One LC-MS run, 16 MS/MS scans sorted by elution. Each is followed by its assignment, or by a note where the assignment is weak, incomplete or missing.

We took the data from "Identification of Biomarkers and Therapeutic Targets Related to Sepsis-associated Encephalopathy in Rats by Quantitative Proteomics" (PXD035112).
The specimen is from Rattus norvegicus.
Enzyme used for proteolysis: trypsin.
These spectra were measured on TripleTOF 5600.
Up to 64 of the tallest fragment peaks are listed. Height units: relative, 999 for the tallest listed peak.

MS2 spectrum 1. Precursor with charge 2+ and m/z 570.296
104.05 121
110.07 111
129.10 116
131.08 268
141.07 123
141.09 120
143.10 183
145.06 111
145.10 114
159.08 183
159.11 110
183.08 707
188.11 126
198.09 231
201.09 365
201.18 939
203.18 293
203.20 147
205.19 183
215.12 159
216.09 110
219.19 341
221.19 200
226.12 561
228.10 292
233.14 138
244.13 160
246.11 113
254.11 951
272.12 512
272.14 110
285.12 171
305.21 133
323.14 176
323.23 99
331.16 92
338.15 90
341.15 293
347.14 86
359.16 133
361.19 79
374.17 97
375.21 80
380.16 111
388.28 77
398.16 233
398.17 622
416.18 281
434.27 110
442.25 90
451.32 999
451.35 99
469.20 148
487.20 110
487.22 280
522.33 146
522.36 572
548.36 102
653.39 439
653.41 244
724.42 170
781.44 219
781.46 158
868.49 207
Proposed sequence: [Acetyl]-ASASGAMAK[iTRAQ8plex] [very high]
Fragment annotation: 451.32 y1 | 254.11 b3-H2O | 183.08 b2-H2O | 398.17 b5-H2O | 522.36 y2 | 272.12 b3 | 341.15 b4-H2O | 228.10 int SAS-H2O | 416.18 b5 | 487.22 b6 | 131.08 int SA-CO | 653.41 y3 | 868.49 y6 | 159.08 int SA | 244.13 a3 | 781.46 y5 | 469.20 b6-H2O | 305.21 tag ion | 359.16 b4 | 141.07 int SA-H2O | 104.05 imm. M | 246.11 int SAS | 145.06 int SG | 347.14 int SGAM

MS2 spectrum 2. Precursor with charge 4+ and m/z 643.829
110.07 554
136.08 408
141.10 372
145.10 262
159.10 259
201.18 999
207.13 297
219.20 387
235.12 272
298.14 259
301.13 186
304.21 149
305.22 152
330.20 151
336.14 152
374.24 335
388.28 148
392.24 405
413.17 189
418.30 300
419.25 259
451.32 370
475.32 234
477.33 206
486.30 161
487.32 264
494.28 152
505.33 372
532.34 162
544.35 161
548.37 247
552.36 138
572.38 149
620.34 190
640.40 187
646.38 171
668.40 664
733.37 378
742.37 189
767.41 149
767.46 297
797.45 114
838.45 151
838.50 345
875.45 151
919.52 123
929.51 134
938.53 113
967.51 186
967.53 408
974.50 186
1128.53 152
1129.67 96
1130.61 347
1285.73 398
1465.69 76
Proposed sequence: [iTRAQ8plex]-SLYVAEYHSEPAEDEK[iTRAQ8plex]P [very high]
Fragment annotation: 668.40 b3 | 110.07 imm. H | 136.08 imm. Y | 392.24 b1 | 733.37 b10-H2O 2+ | 505.33 b2 | 1130.61 b7 | 838.50 b5 | 767.46 b4 | 487.32 b2-H2O | 548.37 y2 | 477.33 a2 | 413.17 int PAED | 742.37 b10 2+ | 640.40 a3

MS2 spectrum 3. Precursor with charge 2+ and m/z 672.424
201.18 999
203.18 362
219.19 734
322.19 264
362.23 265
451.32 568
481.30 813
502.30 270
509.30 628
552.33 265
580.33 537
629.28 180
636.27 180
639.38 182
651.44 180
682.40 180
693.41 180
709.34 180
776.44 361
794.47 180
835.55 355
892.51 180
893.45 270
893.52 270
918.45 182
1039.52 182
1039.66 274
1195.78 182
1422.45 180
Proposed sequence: [iTRAQ8plex]-GFAITVK[iTRAQ8plex] [very high]
Fragment annotation: 481.30 a2 | 509.30 b2 | 451.32 y1 | 580.33 b3 | 835.55 y5 | 893.52 b6 | 362.23 b1 | 552.33 a3 | 651.44 y3 | 693.41 b4 | 794.47 b5

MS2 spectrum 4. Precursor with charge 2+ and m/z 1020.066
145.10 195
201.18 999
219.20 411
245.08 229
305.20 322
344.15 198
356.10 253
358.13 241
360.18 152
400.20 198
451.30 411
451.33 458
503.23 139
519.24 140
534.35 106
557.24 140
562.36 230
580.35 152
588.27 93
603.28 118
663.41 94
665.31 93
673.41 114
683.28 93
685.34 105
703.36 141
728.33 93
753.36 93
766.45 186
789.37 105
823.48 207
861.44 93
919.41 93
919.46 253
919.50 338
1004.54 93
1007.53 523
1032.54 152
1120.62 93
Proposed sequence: [Acetyl]-ADEEK[iTRAQ8plex]LPSGWEK[iTRAQ8plex] [high]
Fragment annotation: 1007.53 y6 | 919.46 b5 | 766.45 y3 | 580.35 y2 | 1032.54 b6 | 1120.62 y7

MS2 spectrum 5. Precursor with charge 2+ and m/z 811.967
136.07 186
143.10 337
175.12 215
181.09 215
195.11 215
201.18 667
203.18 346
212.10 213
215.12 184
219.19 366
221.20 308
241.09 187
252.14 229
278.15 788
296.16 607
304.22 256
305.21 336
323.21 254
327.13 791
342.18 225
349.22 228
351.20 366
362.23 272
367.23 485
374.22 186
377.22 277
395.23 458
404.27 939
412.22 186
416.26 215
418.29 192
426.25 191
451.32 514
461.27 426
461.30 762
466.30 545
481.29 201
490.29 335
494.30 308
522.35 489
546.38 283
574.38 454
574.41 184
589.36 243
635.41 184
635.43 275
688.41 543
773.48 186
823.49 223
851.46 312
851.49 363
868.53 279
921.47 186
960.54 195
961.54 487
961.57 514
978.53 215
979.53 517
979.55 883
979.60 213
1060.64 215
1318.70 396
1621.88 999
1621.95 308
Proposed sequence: [iTRAQ8plex]-GQVLAAAYELQR [high]
Fragment annotation: 490.29 b2 | 362.23 b1 | 589.36 b3 | 416.26 y3 | 175.12 y1 | 773.48 b5 | 921.47 y8 | 136.07 imm. Y

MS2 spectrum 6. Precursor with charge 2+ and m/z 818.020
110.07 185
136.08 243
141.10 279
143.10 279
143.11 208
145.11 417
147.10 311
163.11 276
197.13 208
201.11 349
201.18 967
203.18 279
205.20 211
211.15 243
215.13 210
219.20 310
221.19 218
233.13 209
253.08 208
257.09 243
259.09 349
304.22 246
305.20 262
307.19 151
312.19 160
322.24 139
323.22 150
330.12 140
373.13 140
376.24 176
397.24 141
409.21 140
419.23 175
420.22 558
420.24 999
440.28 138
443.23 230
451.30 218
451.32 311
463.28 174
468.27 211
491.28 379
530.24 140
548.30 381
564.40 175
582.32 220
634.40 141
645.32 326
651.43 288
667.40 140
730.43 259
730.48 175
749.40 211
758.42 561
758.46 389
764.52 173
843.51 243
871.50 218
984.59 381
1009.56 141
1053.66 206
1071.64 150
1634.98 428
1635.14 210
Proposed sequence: [iTRAQ8plex]-DAGPLLISLK[iTRAQ8plex] [very high]
Fragment annotation: 420.24 b1 | 758.42 b5 | 548.30 b3 | 984.59 b7 | 491.28 b2 | 451.32 y1 | 651.43 y3 | 871.50 b6 | 564.40 y2 | 463.28 a2 | 764.52 y4 | 1071.64 b8 | 634.40 y3-NH3

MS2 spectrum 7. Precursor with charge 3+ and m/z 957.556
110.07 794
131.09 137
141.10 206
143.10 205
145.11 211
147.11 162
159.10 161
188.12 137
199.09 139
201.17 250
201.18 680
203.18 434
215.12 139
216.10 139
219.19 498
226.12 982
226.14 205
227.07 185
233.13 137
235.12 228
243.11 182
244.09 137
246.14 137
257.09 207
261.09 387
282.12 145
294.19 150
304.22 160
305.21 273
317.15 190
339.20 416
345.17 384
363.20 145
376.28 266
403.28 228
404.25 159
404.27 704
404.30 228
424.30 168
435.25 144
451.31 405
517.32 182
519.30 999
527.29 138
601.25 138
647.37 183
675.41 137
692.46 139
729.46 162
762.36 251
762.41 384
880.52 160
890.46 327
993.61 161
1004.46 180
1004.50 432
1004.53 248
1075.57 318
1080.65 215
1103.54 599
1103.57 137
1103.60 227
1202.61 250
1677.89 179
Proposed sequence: [iTRAQ8plex]-VDQDQNVVHPQLLSLTSQLK[iTRAQ8plex] [high]
Fragment annotation: 110.07 imm. H | 1004.50 b6 | 451.31 y1 | 890.46 b5 | 1075.57 a7 | 376.28 a1 | 1080.65 y7 | 647.37 b3 | 1677.89 b12 | 993.61 y6 | 692.46 y3 | 1103.57 b7

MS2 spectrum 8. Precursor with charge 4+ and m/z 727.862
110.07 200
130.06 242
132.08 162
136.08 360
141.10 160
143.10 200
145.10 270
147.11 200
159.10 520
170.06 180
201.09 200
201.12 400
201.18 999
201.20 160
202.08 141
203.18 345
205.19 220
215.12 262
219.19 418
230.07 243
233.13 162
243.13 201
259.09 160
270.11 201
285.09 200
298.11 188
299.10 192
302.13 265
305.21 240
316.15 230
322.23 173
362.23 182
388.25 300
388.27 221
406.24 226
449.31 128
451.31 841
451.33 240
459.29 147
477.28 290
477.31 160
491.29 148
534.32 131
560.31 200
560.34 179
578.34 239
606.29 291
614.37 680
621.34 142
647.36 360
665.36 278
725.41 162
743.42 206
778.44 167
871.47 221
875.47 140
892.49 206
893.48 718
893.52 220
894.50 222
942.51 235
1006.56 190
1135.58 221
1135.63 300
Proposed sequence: [iTRAQ8plex]-TATSLDLEWDNSEAEAQEYK[iTRAQ8plex] [high]
Fragment annotation: 451.31 y1 | 893.48 b6 | 614.37 y2 | 136.08 imm. Y | 647.36 b4-H2O | 665.36 b4 | 305.21 tag ion | 578.34 b3 | 942.51 y5 | 871.47 y4 | 1135.58 b8 | 743.42 y3 | 1006.56 b7 | 560.34 b3-H2O | 778.44 b5 | 725.41 y3-H2O | 459.29 b2-H2O | 875.47 b6-H2O | 449.31 a2

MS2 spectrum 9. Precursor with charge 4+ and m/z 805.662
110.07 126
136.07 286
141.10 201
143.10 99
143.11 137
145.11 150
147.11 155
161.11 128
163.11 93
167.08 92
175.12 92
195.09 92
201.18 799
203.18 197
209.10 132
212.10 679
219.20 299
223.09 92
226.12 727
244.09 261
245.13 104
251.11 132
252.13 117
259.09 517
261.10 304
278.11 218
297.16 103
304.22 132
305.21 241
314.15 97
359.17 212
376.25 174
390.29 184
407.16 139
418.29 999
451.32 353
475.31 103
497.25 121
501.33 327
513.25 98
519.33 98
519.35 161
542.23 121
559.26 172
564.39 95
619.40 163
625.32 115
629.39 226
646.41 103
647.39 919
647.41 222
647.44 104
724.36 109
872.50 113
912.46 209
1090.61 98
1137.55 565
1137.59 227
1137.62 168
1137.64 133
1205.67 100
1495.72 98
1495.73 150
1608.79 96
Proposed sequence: [iTRAQ8plex]-LTQPQAFDYNEIPNFPQSTVQGHAGR [high]
Fragment annotation: 418.29 b1 | 501.33 b2-H2O | 136.07 imm. Y | 1137.59 y11 | 629.39 b3-H2O | 647.41 b3 | 359.17 int PNF | 912.46 y9 | 390.29 a1 | 619.40 a3 | 519.35 b2 | 1495.73 y14 | 407.16 int YNE | 110.07 imm. H | 625.32 y6 | 872.50 b5 | 1090.61 b7 | 175.12 y1

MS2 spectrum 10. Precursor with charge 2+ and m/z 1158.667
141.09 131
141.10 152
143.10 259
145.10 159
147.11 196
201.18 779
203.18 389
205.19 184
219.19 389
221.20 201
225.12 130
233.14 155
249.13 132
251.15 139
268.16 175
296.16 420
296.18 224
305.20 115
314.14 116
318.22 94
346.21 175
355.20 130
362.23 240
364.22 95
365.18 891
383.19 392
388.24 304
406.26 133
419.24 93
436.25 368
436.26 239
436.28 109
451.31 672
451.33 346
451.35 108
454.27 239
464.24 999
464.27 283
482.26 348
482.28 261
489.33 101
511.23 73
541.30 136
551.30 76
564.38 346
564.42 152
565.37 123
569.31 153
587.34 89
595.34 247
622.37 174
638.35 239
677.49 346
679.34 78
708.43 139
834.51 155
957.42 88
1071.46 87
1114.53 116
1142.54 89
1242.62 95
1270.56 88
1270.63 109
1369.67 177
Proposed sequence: [iTRAQ8plex]-TYSWDNAQVILVGNK[iTRAQ8plex] [moderate]; or [iTRAQ8plex]-TYSWDNAQVLLVGNK[iTRAQ8plex] [very low]
These differ only by I and L, which have the same mass.
Fragment annotation (best match): 451.31 y1 | 638.35 b3-H2O | 1369.67 b9 | 622.37 y3 | 406.26 b1 | 565.37 y2 | 1270.63 b8 | 1142.54 b7 | 551.30 b2-H2O

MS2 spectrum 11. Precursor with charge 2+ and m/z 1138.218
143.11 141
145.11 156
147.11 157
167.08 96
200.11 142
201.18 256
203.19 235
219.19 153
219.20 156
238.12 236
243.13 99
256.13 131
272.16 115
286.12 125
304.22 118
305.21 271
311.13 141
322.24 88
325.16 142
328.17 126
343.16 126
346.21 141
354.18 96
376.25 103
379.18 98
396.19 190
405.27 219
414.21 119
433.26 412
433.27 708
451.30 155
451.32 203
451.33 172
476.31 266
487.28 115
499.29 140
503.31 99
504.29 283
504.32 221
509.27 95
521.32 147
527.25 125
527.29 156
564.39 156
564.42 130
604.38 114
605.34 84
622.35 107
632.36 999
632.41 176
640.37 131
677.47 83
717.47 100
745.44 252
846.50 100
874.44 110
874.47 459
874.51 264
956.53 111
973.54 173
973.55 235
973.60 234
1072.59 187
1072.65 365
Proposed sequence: [iTRAQ8plex]-QAQIEVVPSASALIIK[iTRAQ8plex] [high]
Fragment annotation: 632.36 b3 | 433.27 b1 | 874.47 b5 | 1072.65 b7 | 305.21 tag ion | 476.31 a2 | 745.44 b4 | 973.55 b6 | 405.27 a1 | 451.32 y1 | 564.39 y2 | 343.16 int PSAS | 487.28 b2-NH3 | 604.38 a3 | 956.53 b6-NH3

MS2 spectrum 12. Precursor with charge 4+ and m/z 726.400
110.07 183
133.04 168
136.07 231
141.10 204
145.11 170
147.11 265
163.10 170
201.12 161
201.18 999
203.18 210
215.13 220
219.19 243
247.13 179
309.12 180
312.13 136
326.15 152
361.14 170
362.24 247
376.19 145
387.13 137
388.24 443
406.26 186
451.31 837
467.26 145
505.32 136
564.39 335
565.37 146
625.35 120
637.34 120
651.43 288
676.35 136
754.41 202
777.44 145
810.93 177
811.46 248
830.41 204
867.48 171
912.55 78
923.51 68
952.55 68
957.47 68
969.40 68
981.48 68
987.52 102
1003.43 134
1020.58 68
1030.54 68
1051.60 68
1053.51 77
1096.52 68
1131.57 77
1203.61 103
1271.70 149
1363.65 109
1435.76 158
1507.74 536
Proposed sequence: [iTRAQ8plex]-TVMVGDRLDTDILLGSTC[Carbamidomethyl]SLK[iTRAQ8plex] [high]
Fragment annotation: 451.31 y1 | 1507.74 b11 | 564.39 y2 | 651.43 y3 | 811.46 y4 | 406.26 b1 | 810.93 b12 2+ | 867.48 b13 2+ | 133.04 imm. C(cam) | 505.32 b2 | 637.34 b9-H2O 2+ | 987.52 b16-NH3 2+

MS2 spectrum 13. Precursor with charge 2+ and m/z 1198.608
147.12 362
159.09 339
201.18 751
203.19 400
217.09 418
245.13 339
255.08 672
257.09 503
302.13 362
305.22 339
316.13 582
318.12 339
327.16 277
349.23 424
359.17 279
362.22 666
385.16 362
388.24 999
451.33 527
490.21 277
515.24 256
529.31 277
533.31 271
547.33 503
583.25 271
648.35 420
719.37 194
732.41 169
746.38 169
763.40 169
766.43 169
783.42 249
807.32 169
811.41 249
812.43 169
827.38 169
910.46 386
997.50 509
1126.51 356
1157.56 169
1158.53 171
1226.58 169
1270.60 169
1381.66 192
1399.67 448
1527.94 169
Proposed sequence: [iTRAQ8plex]-TQNYWEIC[Carbamidomethyl]SFSETLASR [high]
Fragment annotation: 997.50 b5 | 547.33 y5 | 1399.67 b8 | 910.46 y8 | 159.09 imm. W | 245.13 y2-NH3 | 529.31 y5-H2O | 1381.66 b8-H2O | 763.40 y7 | 1270.60 y11

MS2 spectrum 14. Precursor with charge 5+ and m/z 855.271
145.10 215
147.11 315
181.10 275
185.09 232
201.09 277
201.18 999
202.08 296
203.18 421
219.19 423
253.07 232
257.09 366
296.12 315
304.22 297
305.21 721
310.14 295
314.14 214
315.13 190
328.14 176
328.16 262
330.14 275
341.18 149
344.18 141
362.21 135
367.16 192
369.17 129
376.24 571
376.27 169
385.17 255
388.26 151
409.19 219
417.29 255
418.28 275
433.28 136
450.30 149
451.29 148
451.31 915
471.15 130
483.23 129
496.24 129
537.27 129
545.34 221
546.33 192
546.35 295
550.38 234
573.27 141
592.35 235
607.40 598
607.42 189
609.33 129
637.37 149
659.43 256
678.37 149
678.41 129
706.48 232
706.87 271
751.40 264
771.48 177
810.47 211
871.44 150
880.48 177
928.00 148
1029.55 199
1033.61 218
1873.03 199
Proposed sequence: [iTRAQ8plex]-AFNNK[iTRAQ8plex]GDGPYSLIAVINSAQDAPSEAPTEVGVK[iTRAQ8plex] [high]
Fragment annotation: 451.31 y1 | 305.21 tag ion | 607.40 y3 | 376.24 b1 | 706.87 b8 2+ | 751.40 b4 | 592.35 b5 2+ | 550.38 y2 | 706.48 y4 | 1033.61 y7 | 1873.03 b12 | 315.13 int AQD | 871.44 b11-H2O 2+ | 637.37 b3 | 678.37 b7 2+ | 928.00 b12-H2O 2+

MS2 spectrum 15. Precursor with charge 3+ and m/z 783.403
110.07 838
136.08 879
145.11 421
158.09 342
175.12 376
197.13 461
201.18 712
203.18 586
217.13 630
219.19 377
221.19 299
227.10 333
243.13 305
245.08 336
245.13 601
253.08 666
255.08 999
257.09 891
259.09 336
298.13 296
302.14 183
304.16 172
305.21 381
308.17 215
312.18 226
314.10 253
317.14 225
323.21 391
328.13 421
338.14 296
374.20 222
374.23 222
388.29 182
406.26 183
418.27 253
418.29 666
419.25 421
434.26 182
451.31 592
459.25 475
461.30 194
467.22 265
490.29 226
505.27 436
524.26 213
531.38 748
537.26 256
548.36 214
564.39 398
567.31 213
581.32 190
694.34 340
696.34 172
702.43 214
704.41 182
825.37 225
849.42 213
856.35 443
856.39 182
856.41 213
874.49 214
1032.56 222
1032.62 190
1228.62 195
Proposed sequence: [iTRAQ8plex]-ILLDDTGLAYIC[Carbamidomethyl]QTYER [high]
Fragment annotation: 136.08 imm. Y | 531.38 b2 | 418.29 b1 | 856.35 y6 | 175.12 y1 | 158.09 y1-NH3 | 467.22 y3 | 696.34 y5 | 304.16 y2

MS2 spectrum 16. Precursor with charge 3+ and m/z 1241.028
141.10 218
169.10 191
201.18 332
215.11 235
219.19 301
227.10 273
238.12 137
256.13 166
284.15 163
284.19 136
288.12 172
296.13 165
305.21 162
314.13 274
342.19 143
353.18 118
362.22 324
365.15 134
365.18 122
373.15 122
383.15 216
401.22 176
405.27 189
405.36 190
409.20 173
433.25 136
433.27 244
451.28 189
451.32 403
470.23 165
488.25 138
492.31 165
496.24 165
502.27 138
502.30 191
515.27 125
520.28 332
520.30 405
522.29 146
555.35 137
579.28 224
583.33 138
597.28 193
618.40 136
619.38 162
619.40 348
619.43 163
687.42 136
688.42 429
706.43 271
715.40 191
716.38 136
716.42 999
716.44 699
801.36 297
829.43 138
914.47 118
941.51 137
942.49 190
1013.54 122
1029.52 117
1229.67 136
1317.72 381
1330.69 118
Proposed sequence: [iTRAQ8plex]-GASPVPESSLTADLLSVDAFAAPSPASTASPAK[iTRAQ8plex] [high]
Fragment annotation: 716.42 b5 | 688.42 y4-H2O | 520.30 b3 | 451.32 y1 | 1317.72 y11 | 619.40 y3 | 706.43 y4 | 433.27 b2 | 502.30 b3-H2O | 405.27 a2 | 288.12 int TAD | 492.31 a3 | 305.21 tag ion | 1229.67 b10 | 353.18 int APSP | 1330.69 b11